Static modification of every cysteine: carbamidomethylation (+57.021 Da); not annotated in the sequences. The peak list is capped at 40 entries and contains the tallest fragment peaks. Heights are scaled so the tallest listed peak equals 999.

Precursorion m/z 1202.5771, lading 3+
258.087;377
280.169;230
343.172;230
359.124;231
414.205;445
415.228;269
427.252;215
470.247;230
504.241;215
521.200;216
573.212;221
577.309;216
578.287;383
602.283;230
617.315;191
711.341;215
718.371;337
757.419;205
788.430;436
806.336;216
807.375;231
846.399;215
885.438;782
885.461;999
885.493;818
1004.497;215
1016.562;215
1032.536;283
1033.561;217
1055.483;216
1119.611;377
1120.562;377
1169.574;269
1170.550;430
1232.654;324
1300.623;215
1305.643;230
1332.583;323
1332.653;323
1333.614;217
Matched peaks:
359.124	DADG internal
470.247	PCLV internal
521.200	NENY internal
578.287	y5
788.430	y7
885.461	y8
1032.536	y9
1169.574	b10
1232.654	y11
1332.653	b11
Ranking: {"YLHLLDGNENYPCLVDADGDVISFPPITNSEK": 0.60}

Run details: Organism: Homo sapiens. Sample details: material: induced pluripotent stem cells; strain: 32R1-P32. Enzymatic digestion was performed using trypsin. Acquisition instrument: TripleTOF 5600.